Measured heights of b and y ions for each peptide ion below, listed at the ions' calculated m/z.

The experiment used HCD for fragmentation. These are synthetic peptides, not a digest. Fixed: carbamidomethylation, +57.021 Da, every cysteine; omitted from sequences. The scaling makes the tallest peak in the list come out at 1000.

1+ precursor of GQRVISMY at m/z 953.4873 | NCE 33
[186.087, 562] b2
[313.122, 253] y2
[342.188, 1000] b3
[441.257, 461] b4
[554.341, 447] b5
[641.373, 196] b6
[768.407, 271] y6
[772.413, 748] b7

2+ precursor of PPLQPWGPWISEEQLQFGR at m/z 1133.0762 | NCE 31
[175.119, 64] y1
[195.113, 64] b2
[232.140, 50] y2
[308.197, 184] b3
[379.209, 63] y3
[436.255, 1000] b4
[507.267, 54] y4
[533.308, 48] b5
[620.352, 63] y5
[719.388, 125] b6
[745.375, 15] y12^2
[748.410, 73] y6
[776.409, 109] b7
[877.453, 76] y7
[915.452, 196] y15^2
[979.481, 21] y16^2
[1006.495, 17] y8
[1059.541, 22] b9
[1084.550, 29] y18^2
[1093.527, 218] y9
[1172.625, 46] b10
[1206.611, 63] y10
[1489.743, 106] y12
[1546.765, 110] y13
[1829.897, 122] y15

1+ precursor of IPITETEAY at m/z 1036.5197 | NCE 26
[182.081, 14] y1
[211.144, 245] b2
[253.118, 35] y2
[324.228, 160] b3
[382.161, 23] y3
[425.276, 286] b4
[483.209, 82] y4
[554.318, 690] b5
[612.251, 36] y5
[655.366, 431] b6
[713.299, 207] y6
[784.409, 945] b7
[826.383, 17] y7
[855.446, 1000] b8
[923.436, 266] y8

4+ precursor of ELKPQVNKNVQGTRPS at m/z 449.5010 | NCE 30
[203.103, 127] y2
[230.629, 8] y4^2
[259.140, 8] y5^2
[323.169, 11] y6^2
[359.204, 56] y3
[372.704, 4] y7^2
[405.229, 7] b7^2
[443.241, 22] y12^3
[460.251, 99] y4
[475.592, 48] y13^3
[493.773, 95] y9^2
[517.273, 1000] y5
[518.290, 327] y14^3
[526.298, 4] b9^2
[550.794, 235] y10^2
[575.833, 50] b10^2
[596.340, 5] b5
[600.328, 84] y11^2
[645.331, 209] y6
[664.357, 34] y12^2
[712.884, 70] y13^2
[744.400, 100] y7
[809.452, 11] b7
[858.443, 118] y8
[986.538, 5] y9
[1100.581, 5] y10

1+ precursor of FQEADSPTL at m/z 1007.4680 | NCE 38
[132.102, 19] y1
[233.150, 329] y2
[276.134, 1000] b2
[330.202, 495] y3
[405.177, 329] b3
[417.234, 75] y4
[476.214, 44] b4

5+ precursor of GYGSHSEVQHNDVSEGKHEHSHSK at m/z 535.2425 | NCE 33
[147.113, 201] y1
[221.092, 419] b2
[234.145, 561] y2
[371.204, 181] y3
[421.534, 136] y11^3
[431.202, 453] y7^2
[458.236, 332] y4
[523.760, 347] y9^2
[576.600, 583] y15^3
[588.281, 252] y10^2
[595.295, 472] y5
[631.797, 738] y11^2
[650.289, 174] b18^3
[652.309, 209] y17^3
[656.271, 399] b12^2
[681.331, 263] y12^2
[695.323, 158] y18^3
[724.334, 1000] y19^3
[724.337, 1000] y6
[738.845, 404] y13^2
[770.020, 178] y20^3
[795.866, 508] y14^2
[861.396, 280] y7
[864.396, 169] y15^2

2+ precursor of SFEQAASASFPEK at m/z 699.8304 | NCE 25
[147.113, 74] y1
[235.108, 630] b2
[276.155, 40] y2
[364.150, 332] b3
[373.208, 898] y3
[418.711, 7] y8^2
[454.230, 13] y9^2
[492.209, 201] b4
[518.259, 67] y10^2
[520.277, 232] y4
[563.246, 330] b5
[582.780, 139] y11^2
[607.309, 303] y5
[634.283, 147] b6
[656.314, 24] y12^2
[678.346, 327] y6
[721.315, 51] b7
[765.378, 782] y7
[792.352, 45] b8
[836.415, 1000] y8
[879.384, 34] b9
[907.452, 799] y9
[1026.453, 26] b10
[1035.510, 385] y10
[1164.553, 281] y11
[1252.548, 7] b12

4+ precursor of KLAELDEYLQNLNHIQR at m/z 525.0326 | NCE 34
[175.119, 424] y1
[242.186, 45] b2
[277.164, 133] y4^2
[303.178, 424] y2
[313.223, 105] b3
[334.185, 126] y5^2
[335.692, 28] b6^2
[379.216, 46] y9^3
[390.727, 104] y6^2
[416.262, 409] y3
[433.570, 44] y10^3
[442.266, 375] b4
[447.749, 564] y7^2
[511.778, 654] y8^2
[553.320, 474] y4
[555.350, 296] b5
[568.320, 1000] y9^2
[649.852, 391] y10^2
[667.363, 625] y5
[670.377, 583] b6
[714.373, 75] y11^2
[780.448, 293] y6
[799.420, 795] b7
[894.490, 579] y7
[962.483, 326] b8
[1022.549, 142] y8
[1075.567, 47] b9